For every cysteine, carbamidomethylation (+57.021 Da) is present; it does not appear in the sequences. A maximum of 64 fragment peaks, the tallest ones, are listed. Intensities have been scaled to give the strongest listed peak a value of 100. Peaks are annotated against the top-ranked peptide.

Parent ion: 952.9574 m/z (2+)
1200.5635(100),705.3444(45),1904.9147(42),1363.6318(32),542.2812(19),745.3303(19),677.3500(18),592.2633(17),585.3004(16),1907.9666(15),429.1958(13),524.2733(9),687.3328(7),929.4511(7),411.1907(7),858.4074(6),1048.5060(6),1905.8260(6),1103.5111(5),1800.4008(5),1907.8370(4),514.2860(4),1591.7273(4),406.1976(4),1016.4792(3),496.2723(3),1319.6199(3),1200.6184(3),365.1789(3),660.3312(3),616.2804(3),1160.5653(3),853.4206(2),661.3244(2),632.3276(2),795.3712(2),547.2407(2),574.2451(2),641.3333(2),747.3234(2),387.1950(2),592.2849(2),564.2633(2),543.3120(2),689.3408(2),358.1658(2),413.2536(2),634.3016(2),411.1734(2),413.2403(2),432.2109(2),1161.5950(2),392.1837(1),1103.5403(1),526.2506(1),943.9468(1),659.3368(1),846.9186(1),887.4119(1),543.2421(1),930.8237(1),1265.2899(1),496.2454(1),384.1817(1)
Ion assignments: 387.1950 [y3] | 585.3004 [y5] | 745.3303 [y6] | 858.4074 [y7] | 929.4511 [y8] | 1016.4792 [y9] | 1103.5111 [y10] | 1200.5635 [y11] | 1363.6318 [y12] | 1591.7273 [y14] | 429.1958 [b4] | 542.2812 [b5] | 705.3444 [b6] | 1160.5653 [b11] | 592.2849 [y11-NH3^2] | 411.1907 [b4-H2O] | 524.2733 [b5-H2O] | 687.3328 [b6-H2O] | 514.2860 [a5] | 677.3500 [a6] | 943.9468 [parent-H2O^2] | 413.2403 [internal ALDL]
Leading candidate: EALDLYPSSALCPTPDR, probability 0.99
PTMs: only the fixed ones
Elemental formula: C82H129N21O29S
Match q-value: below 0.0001
Precursor neutral mass: 1903.900 Da

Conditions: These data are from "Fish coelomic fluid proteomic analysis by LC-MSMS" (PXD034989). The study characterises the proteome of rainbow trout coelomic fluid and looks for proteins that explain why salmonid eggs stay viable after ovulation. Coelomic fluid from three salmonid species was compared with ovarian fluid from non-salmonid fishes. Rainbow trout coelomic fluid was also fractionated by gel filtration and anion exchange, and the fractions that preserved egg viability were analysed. Digestion enzyme: trypsin. Recorded on timsTOF Pro.